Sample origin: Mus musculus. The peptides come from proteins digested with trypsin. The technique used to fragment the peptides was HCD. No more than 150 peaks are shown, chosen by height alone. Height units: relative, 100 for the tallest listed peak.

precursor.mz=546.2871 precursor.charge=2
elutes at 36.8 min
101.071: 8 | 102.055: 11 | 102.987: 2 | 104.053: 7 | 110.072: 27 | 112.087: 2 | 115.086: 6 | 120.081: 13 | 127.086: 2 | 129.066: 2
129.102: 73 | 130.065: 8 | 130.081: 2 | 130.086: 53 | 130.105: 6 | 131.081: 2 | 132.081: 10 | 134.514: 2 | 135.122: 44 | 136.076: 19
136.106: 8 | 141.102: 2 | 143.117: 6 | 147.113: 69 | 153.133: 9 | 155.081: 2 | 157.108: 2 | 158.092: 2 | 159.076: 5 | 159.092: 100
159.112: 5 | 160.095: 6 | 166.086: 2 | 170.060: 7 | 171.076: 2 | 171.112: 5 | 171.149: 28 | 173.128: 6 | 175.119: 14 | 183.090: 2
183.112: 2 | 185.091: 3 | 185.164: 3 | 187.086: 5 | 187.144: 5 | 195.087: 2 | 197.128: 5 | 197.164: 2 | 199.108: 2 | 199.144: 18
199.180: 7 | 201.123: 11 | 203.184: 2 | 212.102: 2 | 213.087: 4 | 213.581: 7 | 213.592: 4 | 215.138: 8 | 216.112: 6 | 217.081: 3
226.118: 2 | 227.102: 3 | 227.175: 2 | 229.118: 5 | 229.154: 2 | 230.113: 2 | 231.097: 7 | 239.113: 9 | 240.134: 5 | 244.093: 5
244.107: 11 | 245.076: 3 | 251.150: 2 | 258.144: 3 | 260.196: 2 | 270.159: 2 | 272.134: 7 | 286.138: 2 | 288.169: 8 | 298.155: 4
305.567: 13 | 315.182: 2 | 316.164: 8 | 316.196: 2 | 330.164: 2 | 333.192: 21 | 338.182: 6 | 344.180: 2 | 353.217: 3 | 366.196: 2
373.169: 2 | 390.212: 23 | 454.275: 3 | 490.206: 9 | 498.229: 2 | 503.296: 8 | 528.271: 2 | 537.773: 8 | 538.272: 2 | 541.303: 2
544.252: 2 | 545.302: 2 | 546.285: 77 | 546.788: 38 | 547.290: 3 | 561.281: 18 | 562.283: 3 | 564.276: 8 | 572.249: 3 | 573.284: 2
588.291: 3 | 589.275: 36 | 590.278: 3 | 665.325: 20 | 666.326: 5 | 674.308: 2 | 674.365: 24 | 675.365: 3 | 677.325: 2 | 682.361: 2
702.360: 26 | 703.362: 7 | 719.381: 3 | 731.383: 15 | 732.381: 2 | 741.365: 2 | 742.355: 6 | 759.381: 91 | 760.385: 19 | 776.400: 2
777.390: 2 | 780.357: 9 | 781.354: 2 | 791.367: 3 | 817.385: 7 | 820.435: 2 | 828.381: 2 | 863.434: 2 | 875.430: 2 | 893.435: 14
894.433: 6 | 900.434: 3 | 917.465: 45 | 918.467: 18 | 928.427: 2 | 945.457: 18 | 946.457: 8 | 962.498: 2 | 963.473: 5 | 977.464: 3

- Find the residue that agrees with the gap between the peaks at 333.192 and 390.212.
  Difference 57.020, in line with glycine (G) (residue mass 57.021).

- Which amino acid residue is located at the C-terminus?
  Residue: lysine (K).

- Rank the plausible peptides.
  RDSMVLGWK (prob. 99%)

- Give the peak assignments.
  y1 = 147.11; y2 = 333.19; y3 = 390.21; y4 = 503.30; y7 = 820.44; b2 = 272.13; b4 = 490.21; b5 = 589.28; b6 = 702.36; b7 = 759.38; b8 = 945.46; y1-H2O = 129.10; y1-NH3 = 130.09; y2-H2O = 315.18; y2-NH3 = 316.16; b5-NH3 = 572.25; b5-H2O++ = 286.14; b7-H2O = 741.37; b7-NH3 = 742.36; b8-NH3 = 928.43; a5 = 561.28; a6 = 674.37; a7 = 731.38; a8 = 917.47; parent-NH3++ = 537.77; parent++ = 546.29; internal-LG-CO = 143.12; internal-LG = 171.11; internal-GW-CO = 216.11; internal-GW = 244.11; Imm-M = 104.05; Imm-R-NH3 = 112.09; Imm-W = 159.09; Imm-W M+1 = 160.10; parent-NH3++ M+1 = 538.27; parent++ M+1 = 546.79; parent++ M+2 = 547.29; a5 M+1 = 562.28; b5 M+1 = 590.28; a6 M+1 = 675.37; b6 M+1 = 703.36; a7 M+1 = 732.38; b7 M+1 = 760.39; a8 M+1 = 918.47; b8 M+1 = 946.46

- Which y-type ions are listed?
  y1, y2, y3, y4 and y7.

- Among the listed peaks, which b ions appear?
  b2, b4, b5, b6, b7 and b8.